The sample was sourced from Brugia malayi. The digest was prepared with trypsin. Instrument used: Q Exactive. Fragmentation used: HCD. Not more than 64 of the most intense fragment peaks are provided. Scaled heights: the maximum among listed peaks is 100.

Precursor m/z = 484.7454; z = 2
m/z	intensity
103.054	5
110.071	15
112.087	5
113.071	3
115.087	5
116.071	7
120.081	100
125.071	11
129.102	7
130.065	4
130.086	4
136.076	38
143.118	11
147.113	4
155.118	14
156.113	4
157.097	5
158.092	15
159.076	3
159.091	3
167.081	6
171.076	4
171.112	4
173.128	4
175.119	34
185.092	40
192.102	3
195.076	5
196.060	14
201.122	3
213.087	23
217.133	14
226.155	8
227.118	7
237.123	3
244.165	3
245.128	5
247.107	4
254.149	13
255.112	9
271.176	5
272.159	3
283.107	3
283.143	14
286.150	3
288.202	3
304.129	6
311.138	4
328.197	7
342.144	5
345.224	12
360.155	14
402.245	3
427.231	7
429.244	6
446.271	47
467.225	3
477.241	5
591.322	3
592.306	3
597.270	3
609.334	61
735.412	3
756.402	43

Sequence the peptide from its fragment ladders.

Precursor m/z 484.7454 at 2+ works out to 967.476 Da neutral mass.

y-ion ladder, read starting at the C-terminus, from H2O plus a proton (19.018):
y1 175.119: +156.101 = R
y2 288.202: +113.083 = L/I
y3 345.224: +57.022 = G
y4 446.271: +101.047 = T
y5 609.334: +163.063 = Y
y6 756.402: +147.068 = F
From: last y ion; to: whole peptide (MH+); difference: 212.08 = possibly D + P

In the b series, reading runs from the N-terminus and begins at a proton (1.007):
b2 213.087: +212.080 = possibly D + P
b3 360.155: +147.068 = F

Sequence with mass gaps: <212.080>FYTGLR. L = Leu or Ile.

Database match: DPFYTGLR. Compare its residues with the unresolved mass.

The gap of 212.080 is DP, calculated 212.080.
Peptide mass: 967.476 Da (calculated).

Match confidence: 0.99
Fragment matches: 120.081 immonium F | 609.334 y_5 | 446.271 y_4 | 756.402 y_6 | 185.092 a_2 | 136.076 immonium Y | 175.119 y_1 | 213.087 b_2 | 158.092 y_1-NH3 | 360.155 b_3 | 283.143 internal FY-CO | 217.133 internal PF-CO | 254.149 internal TGL-H2O | 345.224 y_3 | 143.118 internal GL-CO | 328.197 y_3-NH3 | 427.231 y_7(2+) | 429.244 y_4-NH3 | 342.144 b_3-H2O | 271.176 y_2-NH3 | 245.128 internal PF | 112.087 immonium R-NH3 | 195.076 b_2-H2O | 171.112 internal GL | 311.138 internal FY | 592.306 y_5-NH3 | 591.322 y_5-H2O | 272.159 internal TGL | 288.202 y_2 | 159.076 internal TG